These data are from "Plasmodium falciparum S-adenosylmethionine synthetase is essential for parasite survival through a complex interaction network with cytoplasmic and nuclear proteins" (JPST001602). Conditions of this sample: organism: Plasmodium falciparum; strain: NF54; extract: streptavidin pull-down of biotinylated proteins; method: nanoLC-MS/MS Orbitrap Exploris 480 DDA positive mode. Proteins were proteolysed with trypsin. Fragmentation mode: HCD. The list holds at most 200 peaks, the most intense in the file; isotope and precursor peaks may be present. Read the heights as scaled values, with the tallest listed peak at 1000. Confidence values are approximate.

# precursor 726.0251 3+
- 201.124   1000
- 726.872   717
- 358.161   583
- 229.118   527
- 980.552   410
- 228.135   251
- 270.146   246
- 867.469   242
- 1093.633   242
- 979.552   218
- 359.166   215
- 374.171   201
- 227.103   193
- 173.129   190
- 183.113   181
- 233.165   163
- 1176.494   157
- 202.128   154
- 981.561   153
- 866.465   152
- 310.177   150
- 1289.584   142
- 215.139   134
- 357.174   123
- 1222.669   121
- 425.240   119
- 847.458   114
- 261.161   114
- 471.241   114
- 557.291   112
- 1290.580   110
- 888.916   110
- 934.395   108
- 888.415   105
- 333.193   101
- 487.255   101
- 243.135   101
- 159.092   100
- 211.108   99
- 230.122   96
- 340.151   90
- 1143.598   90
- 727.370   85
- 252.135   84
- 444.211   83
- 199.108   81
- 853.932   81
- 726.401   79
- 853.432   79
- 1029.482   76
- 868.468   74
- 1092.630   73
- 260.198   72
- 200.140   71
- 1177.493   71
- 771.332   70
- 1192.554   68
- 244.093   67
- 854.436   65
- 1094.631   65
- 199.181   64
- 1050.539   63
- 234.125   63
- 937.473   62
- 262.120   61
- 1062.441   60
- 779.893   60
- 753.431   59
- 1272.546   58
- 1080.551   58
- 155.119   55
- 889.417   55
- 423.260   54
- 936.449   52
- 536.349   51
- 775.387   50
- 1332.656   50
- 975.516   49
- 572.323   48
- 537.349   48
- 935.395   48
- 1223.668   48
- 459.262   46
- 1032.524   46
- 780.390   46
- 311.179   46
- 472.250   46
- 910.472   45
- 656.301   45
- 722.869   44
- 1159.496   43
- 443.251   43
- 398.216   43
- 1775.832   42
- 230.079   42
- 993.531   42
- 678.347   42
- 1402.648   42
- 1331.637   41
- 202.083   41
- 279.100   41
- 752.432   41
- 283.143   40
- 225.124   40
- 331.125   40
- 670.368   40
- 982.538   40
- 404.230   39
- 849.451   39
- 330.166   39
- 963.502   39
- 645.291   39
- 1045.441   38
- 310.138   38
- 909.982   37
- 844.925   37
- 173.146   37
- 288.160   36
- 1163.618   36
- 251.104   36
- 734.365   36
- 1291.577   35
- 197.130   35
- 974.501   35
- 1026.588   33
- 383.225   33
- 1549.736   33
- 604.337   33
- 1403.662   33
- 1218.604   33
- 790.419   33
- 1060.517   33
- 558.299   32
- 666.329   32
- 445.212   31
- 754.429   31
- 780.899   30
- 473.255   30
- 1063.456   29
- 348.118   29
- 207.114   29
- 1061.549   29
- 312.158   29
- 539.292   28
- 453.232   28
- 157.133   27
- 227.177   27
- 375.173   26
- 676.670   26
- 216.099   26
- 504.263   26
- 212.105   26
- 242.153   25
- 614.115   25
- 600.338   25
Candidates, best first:
1) ISSLPEFILNQYDEEHNK | secure
PTMs: none | Formula: C97H146N24O33 | Precursor neutral mass: 2175.053 Da | Peptide ends: one end was not made by the enzyme
Assigned peaks:
- 173.129: a2
- 183.113: b2-18
- 201.124: b2
- 202.128: b2 iso1
- 261.161: y2
- 270.146: b3-18
- 288.160: b3
- 374.171: internal-PEF
- 375.173: internal-PEF iso1
- 383.225: b4-18
- 398.216: y3
- 487.255: internal-LPEF
- 600.338: internal-PEFIL
- 645.291: y10^2
- 656.301: y5
- 771.332: y6
- 888.415: y14^2
- 888.916: y14^2 iso1
- 889.417: y14^2 iso2
- 934.395: y7
- 935.395: y7 iso1
- 936.449: y15-17^2
- 1045.441: y8-17
- 1062.441: y8
- 1176.494: y9
- 1177.493: y9 iso1
- 1272.546: y10-17
- 1289.584: y10
- 1290.580: y10 iso1
- 1291.577: y10 iso2
- 1402.648: y11
- 1403.662: y11 iso1
- 1549.736: y12
- 1775.832: y14